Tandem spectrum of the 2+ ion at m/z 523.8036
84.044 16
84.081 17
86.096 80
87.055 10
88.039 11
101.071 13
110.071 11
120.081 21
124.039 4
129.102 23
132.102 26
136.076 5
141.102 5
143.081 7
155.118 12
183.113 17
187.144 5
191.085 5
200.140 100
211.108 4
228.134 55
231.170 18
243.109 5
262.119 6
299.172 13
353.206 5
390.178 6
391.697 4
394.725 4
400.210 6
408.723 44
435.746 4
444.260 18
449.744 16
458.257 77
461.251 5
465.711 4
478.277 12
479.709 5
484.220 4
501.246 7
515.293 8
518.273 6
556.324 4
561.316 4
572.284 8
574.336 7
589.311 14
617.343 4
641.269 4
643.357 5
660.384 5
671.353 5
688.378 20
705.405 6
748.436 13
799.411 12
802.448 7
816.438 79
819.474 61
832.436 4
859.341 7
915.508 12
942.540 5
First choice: NLAKFNQVL (confident, 99%)
PTMs: none; Monoisotopic mass: 1045.5920 Da; Precursor error: +0.6 ppm; Share of listed intensity explained: 77%; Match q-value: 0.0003; Protein: 26S proteasome non-ATPase regulatory subunit 3 (PSMD3, O43242); Position in protein: 371-379; Order not fixed by the main ion series: N1-L2, K4-F5
Identified fragments:
y1 132.102
y2 231.170
y6 748.436
y7 819.474
b2 228.134
b3 299.172
b5 574.336
b6 688.378
b7 816.438
b7++ 408.723
b8 915.508
b8++ 458.257
y7-NH3 802.448
b2-NH3 211.108
b5-H2O 556.324
b6-NH3 671.353
b7-NH3 799.411
b7-NH3++ 400.210
b8-NH3++ 449.744
a1 87.055
a2 200.140
a6 660.384
parent-NH3++ 515.293
internal NQ 243.109
internal FN 262.119
internal FNQ 390.178
internal AKFN 461.251
internal KFNQ 518.273
imm Q-NH3 84.044
imm K-NH3 84.081
imm L/I 86.096
imm Q 101.071
imm F 120.081

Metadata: Sample organism: Homo sapiens. Data were acquired on peptides that had not been treated with a protease. The peptide ions were fragmented by HCD; the mass spectrometer was Orbitrap Fusion.